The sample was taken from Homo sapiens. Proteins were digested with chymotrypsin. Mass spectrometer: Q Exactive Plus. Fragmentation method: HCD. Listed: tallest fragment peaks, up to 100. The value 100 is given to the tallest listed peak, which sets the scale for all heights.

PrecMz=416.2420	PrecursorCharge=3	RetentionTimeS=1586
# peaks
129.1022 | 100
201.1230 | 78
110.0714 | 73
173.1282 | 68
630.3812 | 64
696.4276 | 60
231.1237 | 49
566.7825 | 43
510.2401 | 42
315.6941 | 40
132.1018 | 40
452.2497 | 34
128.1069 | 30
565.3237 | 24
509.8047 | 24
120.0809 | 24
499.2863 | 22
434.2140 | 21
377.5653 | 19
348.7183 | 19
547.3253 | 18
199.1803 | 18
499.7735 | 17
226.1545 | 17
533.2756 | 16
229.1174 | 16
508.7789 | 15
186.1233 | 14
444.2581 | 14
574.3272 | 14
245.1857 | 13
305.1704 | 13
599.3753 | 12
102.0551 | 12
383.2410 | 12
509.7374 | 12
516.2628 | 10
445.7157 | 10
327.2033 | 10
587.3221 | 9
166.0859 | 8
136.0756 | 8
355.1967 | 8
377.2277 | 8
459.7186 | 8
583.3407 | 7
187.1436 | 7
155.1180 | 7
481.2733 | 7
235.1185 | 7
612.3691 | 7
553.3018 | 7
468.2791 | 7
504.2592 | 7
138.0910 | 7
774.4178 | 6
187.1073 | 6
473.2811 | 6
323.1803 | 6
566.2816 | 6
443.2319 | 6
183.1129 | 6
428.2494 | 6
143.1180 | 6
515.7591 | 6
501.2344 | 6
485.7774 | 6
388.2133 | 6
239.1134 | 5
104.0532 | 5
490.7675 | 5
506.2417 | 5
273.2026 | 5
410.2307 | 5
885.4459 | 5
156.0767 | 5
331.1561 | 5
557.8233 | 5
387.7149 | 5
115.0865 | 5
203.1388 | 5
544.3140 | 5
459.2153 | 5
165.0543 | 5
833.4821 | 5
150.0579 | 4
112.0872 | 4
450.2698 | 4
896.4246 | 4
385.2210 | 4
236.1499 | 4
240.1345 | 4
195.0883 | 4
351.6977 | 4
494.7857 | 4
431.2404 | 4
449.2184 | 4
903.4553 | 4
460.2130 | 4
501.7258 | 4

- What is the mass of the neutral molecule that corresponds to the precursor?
  Subtract 1.00728 from the m/z and multiply the result by 3: 1245.704 Da.

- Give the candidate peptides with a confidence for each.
  VEGKHPPEKLL (firm, 99%)

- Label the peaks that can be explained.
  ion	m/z
immonium E	102.06
immonium H	110.07
y(1)	132.10
y(3) 2+	187.14
a(2)	201.12
b(2)	229.12
y(2)	245.19
int(GKH)	323.18
y(6) 2+	348.72
int(PEK)	355.20
int(PPEK)	452.25
int(PEKL)	468.28
y(9) 2+	509.80
y(10)-H2O 2+	565.32
y(10) 2+	574.33
y(5)	599.38
y(6)	696.43
y(7)	833.48

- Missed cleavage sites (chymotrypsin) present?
  The missed-cleavage count is 1, with no cut after L10.

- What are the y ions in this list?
  y1, y2, y3, y5, y6, y7, y9 and y10.

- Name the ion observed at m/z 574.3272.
  The ion y(10) 2+ accounts for m/z 574.3272: the last 10 residues (EGKHPPEKLL), charge 2+.

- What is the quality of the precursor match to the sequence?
  Referenced to the computed m/z of 416.2433, the error is -3.2 ppm.